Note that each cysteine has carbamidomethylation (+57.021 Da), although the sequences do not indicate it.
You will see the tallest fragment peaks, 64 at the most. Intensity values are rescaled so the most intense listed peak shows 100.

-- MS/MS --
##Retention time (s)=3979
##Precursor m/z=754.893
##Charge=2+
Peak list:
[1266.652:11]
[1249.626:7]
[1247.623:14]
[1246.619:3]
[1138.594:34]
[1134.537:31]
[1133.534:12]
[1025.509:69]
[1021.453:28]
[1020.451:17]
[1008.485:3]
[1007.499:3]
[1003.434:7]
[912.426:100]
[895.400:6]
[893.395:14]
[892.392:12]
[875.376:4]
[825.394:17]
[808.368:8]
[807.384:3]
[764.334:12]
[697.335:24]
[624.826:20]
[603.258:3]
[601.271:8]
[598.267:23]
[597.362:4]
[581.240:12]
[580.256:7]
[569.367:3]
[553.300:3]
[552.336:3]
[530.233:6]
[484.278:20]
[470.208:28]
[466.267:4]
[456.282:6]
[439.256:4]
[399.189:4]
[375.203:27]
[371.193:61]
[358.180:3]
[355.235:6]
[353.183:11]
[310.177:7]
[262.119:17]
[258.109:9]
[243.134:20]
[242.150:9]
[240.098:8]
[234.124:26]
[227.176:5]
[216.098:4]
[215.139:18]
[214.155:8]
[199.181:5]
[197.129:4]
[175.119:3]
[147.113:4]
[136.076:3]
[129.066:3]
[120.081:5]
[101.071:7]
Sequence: IEQLLSQVQCYK (99%)
Modified residues: only the fixed ones; Elemental formula: C66H109N17O21S; Monoisotopic mass: 1507.7705 Da; Explained intensity: 68%; Backbone bonds with an ion: 10 of 11; Protein match: Uncharacterized protein (KIW84_064008, A0A9D4WBJ9); Organism: Pisum sativum; Precursor neutral mass: 1507.771 Da; Residues the ladder does not order: I1-E2
Annotation: 912.43 = y7; 1025.51 = y8; 371.19 = b3; 1138.59 = y9; 470.21 = y3; 697.34 = y5; 598.27 = y4; 624.83 = y10-H2O^2; 243.13 = b2; 484.28 = b4; 215.14 = a2; 825.39 = y6; 581.24 = y4-NH3; 1266.65 = y10; 353.18 = b3-H2O; 242.15 = int(QL); 258.11 = int(EQ); 214.16 = int(QL-CO); 808.37 = y6-NH3; 240.10 = int(EQ-H2O); 580.26 = y4-H2O; 101.07 = immonium Q; 1249.63 = y10-NH3; 310.18 = y2; 355.24 = int(QLL); 456.28 = a4; 895.40 = y7-NH3; 199.18 = int(LL-CO); 227.18 = int(LL); 597.36 = b5; 147.11 = y1; 466.27 = b4-H2O; 216.10 = int(SQ); 1007.50 = y8-H2O; 136.08 = immonium Y; 569.37 = a5; 1008.49 = y8-NH3

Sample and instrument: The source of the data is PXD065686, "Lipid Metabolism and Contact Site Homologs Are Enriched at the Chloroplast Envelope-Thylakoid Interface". The sample originates from Lathyrus oleraceus. Pea chloroplasts were lysed, and membranes were separated on discontinuous then continuous sucrose gradients. Fractions were TCA-precipitated, gel-loaded and digested in-gel with trypsin. Peptides were run by nano-LC-MS/MS on a CSH C18 column with an Orbitrap Eclipse and searched with Mascot. The sample: material: chloroplast membrane fraction; extract: sucrose gradient membrane fraction, in-gel tryptic digest. Proteins were digested with trypsin. Mass spectrometer used: Orbitrap Eclipse.